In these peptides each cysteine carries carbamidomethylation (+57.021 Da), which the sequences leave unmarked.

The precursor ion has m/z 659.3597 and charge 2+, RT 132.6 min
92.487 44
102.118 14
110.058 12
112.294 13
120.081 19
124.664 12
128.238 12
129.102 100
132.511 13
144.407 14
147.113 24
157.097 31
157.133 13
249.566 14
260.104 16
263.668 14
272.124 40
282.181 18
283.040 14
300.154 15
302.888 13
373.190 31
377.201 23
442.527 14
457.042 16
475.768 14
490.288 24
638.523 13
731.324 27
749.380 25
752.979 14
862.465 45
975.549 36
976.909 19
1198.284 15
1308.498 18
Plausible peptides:
- GVDALLCVLTEK - 0.99
Modified residues: only the fixed ones | Theoretical neutral mass: 1316.7010 Da | Error: +2.9 ppm | Explained intensity: 51% | Bonds covered: 8 of 11 | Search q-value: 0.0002 | Source protein: Glyoxylate reductase/hydroxypyruvate reductase (grhprb, A0A671UDP4) | Protein's organism: Sparus aurata | Residues whose order the peaks leave open: G1-V2, C7-V8, T10-E11
Fragment annotation:
y1	147.113
y3	377.201
y4	490.288
y6	749.380
y7	862.465
y8	975.549
b2	157.097
b3	272.124
a2	129.102
int(CV)	260.104
int(DAL)	300.154
int(LCV)	373.190

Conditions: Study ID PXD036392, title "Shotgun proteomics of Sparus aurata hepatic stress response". Origin (species): Sparus aurata. Recorded for this sample: material: liver; trial: net handling; time: 45 days. The digesting enzyme was trypsin. Measured on Q Exactive.